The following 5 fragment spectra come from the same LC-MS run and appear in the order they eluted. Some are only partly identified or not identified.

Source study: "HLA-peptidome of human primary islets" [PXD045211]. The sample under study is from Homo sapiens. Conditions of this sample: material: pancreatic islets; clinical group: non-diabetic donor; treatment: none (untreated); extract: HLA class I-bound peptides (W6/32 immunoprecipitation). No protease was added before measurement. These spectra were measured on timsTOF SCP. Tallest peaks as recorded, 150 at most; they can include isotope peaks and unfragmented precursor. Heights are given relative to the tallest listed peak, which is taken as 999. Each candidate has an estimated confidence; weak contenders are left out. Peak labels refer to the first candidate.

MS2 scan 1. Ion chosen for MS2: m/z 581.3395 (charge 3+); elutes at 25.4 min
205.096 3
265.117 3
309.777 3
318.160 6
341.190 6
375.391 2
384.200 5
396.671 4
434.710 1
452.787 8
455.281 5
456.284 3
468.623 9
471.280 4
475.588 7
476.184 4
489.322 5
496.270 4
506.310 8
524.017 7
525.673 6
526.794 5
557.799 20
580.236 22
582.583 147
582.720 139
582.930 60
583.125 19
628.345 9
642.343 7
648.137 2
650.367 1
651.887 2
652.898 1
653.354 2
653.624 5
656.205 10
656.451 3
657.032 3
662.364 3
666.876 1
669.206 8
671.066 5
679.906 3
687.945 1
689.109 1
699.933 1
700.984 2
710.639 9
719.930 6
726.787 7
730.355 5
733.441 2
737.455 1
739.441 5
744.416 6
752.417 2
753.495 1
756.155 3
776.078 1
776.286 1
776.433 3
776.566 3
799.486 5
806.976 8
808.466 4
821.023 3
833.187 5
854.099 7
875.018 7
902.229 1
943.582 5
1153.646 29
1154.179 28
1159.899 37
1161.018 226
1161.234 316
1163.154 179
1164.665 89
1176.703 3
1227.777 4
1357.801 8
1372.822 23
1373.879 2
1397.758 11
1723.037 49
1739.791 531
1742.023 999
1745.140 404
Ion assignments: no ion series assigned
Peptide matches: unknown

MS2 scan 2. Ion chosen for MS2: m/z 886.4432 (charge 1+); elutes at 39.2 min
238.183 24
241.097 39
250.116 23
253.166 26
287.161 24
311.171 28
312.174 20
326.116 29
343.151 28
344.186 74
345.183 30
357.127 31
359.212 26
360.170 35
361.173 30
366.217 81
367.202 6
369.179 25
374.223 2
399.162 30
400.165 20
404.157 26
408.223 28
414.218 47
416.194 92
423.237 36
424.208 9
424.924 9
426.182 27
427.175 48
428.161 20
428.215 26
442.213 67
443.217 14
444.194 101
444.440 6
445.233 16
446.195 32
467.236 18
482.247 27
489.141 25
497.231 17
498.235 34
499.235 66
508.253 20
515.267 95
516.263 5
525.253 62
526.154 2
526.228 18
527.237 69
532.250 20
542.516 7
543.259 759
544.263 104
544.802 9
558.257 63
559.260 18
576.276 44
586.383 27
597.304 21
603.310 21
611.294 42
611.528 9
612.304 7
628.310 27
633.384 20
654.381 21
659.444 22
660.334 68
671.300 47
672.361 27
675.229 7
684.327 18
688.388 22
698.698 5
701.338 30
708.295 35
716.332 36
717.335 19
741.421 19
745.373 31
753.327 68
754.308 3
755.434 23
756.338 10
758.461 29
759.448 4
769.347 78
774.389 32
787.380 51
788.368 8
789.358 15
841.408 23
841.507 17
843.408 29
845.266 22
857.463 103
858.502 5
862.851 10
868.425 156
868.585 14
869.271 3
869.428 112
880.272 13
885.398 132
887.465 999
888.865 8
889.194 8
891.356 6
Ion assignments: 344.186 y3, 445.233 y4, 576.276 y5, 787.380 y7, 311.171 b3, 442.213 b4, 543.259 b5, 769.347 b7, 558.257 y5-H2O, 424.208 b4-H2O, 525.253 b5-H2O, 526.228 b5-NH3, 414.218 a4, 515.267 a5, 868.425 precursor-H2O, 343.151 internal PNM, 444.194 internal PNMT, 345.183 y3 isotope, 443.217 b4 isotope, 516.263 a5 isotope, 544.263 b5 isotope, 559.260 y5-H2O isotope, 869.428 precursor-H2O isotope
Peptide matches:
* VPNMTPEV 0.95
Molecular formula: C38H63N9O13S | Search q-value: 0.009

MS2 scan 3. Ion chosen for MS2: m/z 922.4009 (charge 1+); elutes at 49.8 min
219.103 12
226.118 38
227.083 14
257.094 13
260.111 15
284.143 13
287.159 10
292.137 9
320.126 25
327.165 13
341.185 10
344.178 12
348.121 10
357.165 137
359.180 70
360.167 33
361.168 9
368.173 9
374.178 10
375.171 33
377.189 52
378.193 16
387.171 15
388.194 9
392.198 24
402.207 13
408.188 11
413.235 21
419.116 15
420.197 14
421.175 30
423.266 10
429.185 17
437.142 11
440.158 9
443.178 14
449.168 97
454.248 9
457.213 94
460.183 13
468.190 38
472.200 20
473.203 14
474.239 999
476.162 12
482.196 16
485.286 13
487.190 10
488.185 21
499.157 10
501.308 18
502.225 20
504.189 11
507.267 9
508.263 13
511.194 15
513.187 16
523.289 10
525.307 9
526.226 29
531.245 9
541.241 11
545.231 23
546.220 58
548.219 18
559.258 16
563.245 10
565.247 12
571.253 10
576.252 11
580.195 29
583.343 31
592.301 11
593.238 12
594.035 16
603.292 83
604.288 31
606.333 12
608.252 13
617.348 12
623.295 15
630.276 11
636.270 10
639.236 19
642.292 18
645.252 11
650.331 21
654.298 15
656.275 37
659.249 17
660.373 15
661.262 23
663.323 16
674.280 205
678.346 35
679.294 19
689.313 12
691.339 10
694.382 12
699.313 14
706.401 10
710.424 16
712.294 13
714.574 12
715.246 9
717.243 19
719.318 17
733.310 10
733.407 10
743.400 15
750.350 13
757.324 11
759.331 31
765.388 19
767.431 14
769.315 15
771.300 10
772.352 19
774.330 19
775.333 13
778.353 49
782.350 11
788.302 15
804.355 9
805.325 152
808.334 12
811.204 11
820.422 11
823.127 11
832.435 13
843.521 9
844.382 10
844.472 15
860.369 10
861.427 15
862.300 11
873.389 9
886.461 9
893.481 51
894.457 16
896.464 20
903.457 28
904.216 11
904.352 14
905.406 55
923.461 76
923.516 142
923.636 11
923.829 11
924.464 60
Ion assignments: 377.189 y3, 474.239 y4, 750.350 y6, 320.126 b3, 449.168 b4, 546.220 b5, 674.280 b6, 805.325 b7, 359.180 y3-H2O, 457.213 y4-NH3, 656.275 b6-H2O, 788.302 b7-NH3, 421.175 a4, 226.118 internal PQ, 260.111 internal QM, 357.165 internal PQM, 374.178 internal FEP, 502.225 internal FEPQ, 378.193 y3 isotope
Peptide matches:
* DGFEPQMV 0.95
Molecular formula: C40H59N9O14S | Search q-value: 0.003

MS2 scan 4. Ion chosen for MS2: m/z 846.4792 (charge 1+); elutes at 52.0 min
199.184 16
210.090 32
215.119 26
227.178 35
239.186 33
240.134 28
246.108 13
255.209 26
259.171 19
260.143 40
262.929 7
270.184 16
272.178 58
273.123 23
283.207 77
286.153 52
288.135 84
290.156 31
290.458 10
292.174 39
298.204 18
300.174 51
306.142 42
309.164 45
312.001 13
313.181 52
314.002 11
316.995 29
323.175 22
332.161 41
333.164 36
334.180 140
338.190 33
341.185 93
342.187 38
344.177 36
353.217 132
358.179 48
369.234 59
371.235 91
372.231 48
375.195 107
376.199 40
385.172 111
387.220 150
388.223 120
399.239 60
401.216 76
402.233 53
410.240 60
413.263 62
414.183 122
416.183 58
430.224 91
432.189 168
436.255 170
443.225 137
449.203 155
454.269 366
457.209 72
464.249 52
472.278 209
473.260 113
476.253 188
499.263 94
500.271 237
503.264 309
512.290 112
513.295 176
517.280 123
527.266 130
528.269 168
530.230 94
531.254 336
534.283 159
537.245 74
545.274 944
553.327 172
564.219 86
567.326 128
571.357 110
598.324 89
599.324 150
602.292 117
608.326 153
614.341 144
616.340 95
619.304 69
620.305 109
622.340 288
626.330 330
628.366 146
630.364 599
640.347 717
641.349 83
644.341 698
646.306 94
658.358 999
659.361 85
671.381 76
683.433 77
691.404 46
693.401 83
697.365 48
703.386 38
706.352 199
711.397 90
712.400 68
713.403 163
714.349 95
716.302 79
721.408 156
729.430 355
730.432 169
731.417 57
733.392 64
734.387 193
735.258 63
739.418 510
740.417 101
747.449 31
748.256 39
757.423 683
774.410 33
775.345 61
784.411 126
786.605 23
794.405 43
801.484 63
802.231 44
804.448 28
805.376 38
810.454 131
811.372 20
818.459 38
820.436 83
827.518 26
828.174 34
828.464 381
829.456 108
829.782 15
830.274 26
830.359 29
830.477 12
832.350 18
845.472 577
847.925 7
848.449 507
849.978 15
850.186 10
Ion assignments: 476.253 y4, 620.305 y6, 733.392 y7, 227.178 b2, 371.235 b4, 472.278 b5, 658.358 b6, 757.423 b7, 545.274 y5-H2O, 602.292 y6-H2O, 353.217 b4-H2O, 454.269 b5-H2O, 640.347 b6-H2O, 739.418 b7-H2O, 199.184 a2, 630.364 a6, 729.430 a7, 828.464 precursor-H2O, 829.456 precursor-NH3, 246.108 internal GST, 432.189 internal GSTW, 641.349 b6-H2O isotope, 659.361 b6 isotope, 730.432 a7 isotope, 740.417 b7-H2O isotope
Peptide matches:
* ILGSTWVA 0.95
Molecular formula: C40H63N9O11 | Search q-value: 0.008

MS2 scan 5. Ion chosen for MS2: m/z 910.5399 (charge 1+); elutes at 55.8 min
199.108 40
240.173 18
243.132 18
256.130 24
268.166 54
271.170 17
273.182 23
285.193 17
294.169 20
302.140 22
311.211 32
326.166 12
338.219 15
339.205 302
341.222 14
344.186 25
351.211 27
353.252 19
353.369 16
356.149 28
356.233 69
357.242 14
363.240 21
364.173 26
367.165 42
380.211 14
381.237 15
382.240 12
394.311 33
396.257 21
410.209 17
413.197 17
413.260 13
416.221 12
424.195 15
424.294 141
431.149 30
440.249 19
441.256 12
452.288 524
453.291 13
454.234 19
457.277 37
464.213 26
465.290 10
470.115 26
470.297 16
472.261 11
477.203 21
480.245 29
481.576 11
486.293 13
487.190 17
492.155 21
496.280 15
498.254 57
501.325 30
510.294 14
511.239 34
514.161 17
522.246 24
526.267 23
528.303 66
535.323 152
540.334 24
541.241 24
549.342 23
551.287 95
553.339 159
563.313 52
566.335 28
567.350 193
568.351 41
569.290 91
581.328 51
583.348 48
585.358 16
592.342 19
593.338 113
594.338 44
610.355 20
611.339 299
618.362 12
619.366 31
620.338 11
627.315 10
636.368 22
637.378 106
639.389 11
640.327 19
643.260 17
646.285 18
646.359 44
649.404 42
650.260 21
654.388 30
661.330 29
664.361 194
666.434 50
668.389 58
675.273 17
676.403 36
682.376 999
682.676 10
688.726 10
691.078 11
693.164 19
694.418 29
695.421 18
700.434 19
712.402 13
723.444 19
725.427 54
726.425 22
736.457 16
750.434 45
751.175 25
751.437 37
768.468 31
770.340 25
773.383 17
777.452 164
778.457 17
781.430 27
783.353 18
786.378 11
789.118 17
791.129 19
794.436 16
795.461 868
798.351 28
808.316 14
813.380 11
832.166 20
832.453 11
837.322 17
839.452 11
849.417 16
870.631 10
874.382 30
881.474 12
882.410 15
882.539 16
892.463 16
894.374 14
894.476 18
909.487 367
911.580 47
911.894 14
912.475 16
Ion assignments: 470.297 y5, 567.350 y6, 243.132 b2, 498.254 b5, 611.339 b6, 682.376 b7, 795.461 b8, 480.245 b5-H2O, 664.361 b7-H2O, 777.452 b8-H2O, 583.348 a6, 654.388 a7, 199.108 internal TP, 256.130 internal TPG, 268.166 internal PGL, 339.205 internal PGLA, 452.288 internal PGLAI, 453.291 internal PGLAI isotope, 568.351 y6 isotope, 778.457 b8-H2O isotope
Peptide matches:
* IETPGLAIP 0.95
Molecular formula: C42H71N9O13 | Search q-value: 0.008